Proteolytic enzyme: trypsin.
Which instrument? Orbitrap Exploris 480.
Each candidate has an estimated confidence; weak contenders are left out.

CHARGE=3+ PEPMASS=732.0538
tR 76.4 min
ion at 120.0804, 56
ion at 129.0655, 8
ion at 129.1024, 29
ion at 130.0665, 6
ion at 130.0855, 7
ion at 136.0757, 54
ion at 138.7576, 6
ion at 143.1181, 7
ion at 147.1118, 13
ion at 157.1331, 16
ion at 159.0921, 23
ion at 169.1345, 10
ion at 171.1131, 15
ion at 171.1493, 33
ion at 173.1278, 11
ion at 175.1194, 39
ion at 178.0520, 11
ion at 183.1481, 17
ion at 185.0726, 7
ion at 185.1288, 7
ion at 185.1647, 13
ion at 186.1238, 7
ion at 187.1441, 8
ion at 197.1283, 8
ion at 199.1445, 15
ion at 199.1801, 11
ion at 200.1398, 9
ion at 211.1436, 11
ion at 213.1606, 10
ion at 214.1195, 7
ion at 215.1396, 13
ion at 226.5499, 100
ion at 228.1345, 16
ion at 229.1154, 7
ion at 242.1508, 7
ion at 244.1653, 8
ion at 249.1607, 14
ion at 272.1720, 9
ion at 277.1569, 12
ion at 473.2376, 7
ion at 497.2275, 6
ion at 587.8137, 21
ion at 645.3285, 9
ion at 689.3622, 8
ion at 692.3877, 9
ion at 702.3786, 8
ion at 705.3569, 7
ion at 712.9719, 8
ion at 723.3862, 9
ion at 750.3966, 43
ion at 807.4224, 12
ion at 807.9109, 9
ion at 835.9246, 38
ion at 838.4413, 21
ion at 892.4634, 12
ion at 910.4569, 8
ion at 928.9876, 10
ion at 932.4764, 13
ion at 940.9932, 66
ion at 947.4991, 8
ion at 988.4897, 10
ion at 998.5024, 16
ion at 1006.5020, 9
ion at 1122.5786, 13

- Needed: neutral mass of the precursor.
  The m/z less the proton mass (1.00728), all multiplied by 3, is 2193.140 Da.

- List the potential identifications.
  VVDPLGNPIDGLGEIETSGRR [99%]

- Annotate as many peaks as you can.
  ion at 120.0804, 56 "?"
ion at 129.0655, 8 "?"
ion at 129.1024, 29 "?"
ion at 130.0665, 6 "?"
ion at 130.0855, 7 "?"
ion at 136.0757, 54 "?"
ion at 138.7576, 6 "?"
ion at 143.1181, 7 "?"
ion at 147.1118, 13 "?"
ion at 157.1331, 16 "?"
ion at 159.0921, 23 "?"
ion at 169.1345, 10 "?"
ion at 171.1131, 15 "?"
ion at 171.1493, 33 "a2"
ion at 173.1278, 11 "?"
ion at 175.1194, 39 "y1"
ion at 178.0520, 11 "?"
ion at 183.1481, 17 "?"
ion at 185.0726, 7 "?"
ion at 185.1288, 7 "?"
ion at 185.1647, 13 "?"
ion at 186.1238, 7 "?"
ion at 187.1441, 8 "?"
ion at 197.1283, 8 "?"
ion at 199.1445, 15 "b2"
ion at 199.1801, 11 "?"
ion at 200.1398, 9 "?"
ion at 211.1436, 11 "?"
ion at 213.1606, 10 "?"
ion at 214.1195, 7 "?"
ion at 215.1396, 13 "?"
ion at 226.5499, 100 "?"
ion at 228.1345, 16 "GLG internal"
ion at 229.1154, 7 "?"
ion at 242.1508, 7 "?"
ion at 244.1653, 8 "?"
ion at 249.1607, 14 "?"
ion at 272.1720, 9 "?"
ion at 277.1569, 12 "?"
ion at 473.2376, 7 "?"
ion at 497.2275, 6 "?"
ion at 587.8137, 21 "y11++"
ion at 645.3285, 9 "y12++"
ion at 689.3622, 8 "?"
ion at 692.3877, 9 "?"
ion at 702.3786, 8 "?"
ion at 705.3569, 7 "y6"
ion at 712.9719, 8 "?"
ion at 723.3862, 9 "?"
ion at 750.3966, 43 "y14++"
ion at 807.4224, 12 "y15++"
ion at 807.9109, 9 "?"
ion at 835.9246, 38 "y16++"
ion at 838.4413, 21 "?"
ion at 892.4634, 12 "y17++"
ion at 910.4569, 8 "?"
ion at 928.9876, 10 "?"
ion at 932.4764, 13 "y18-NH3++"
ion at 940.9932, 66 "y18++"
ion at 947.4991, 8 "y8"
ion at 988.4897, 10 "?"
ion at 998.5024, 16 "y19++"
ion at 1006.5020, 9 "?"
ion at 1122.5786, 13 "?"

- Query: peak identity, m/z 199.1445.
  m/z 199.1445 corresponds to b2, i.e. the first 2 residues (VV), charge 1+.

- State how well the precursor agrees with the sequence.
  The mass error is +0.3 ppm, as the calculated m/z is 732.0536.

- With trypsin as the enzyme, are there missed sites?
  1 left uncut: after R20.